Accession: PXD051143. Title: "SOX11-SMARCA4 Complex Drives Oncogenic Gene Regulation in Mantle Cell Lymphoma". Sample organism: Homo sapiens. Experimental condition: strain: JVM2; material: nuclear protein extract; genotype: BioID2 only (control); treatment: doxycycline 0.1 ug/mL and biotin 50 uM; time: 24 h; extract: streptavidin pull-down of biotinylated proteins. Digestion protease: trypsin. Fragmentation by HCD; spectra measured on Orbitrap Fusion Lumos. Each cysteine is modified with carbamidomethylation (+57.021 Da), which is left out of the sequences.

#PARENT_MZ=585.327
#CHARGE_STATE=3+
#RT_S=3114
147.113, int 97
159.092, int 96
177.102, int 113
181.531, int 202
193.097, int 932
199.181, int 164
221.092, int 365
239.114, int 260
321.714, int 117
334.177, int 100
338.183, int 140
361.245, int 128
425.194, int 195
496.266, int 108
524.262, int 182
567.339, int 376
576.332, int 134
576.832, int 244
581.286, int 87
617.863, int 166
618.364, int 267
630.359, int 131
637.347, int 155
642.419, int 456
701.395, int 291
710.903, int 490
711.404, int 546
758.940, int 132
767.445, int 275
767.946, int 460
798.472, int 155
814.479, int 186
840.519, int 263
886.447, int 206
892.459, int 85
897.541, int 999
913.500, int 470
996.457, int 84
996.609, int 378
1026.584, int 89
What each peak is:
147.113	y1
361.245	y3
642.419	y6
321.714	y6++
840.519	y8
897.541	y9
996.609	y10
567.339	y11++
617.863	y12++
710.903	y13++
767.445	y14++
221.092	b2
334.177	b3
193.097	a2
239.114	int. TH
338.183	int. THV
425.194	int. WTH
524.262	int. WTHV
159.092	W immonium
711.404	y13++ iso1
767.946	y14++ iso1
Peptide: GYIWTHVGPTPAITIK 99%
Mods: none | Elemental formula: C84H128N20O21 | Calculated monoisotopic mass: 1752.9563 Da | Backbone bonds with an ion: 10 of 15 | Source protein: GATA zinc finger domain-containing protein 1 (GATAD1, Q8WUU5) | Protein's organism: Homo sapiens | Precursor neutral mass: 1752.959 Da | Order not fixed by the main ion series: G1-Y2, P9-T10, P11-I13, T14-I15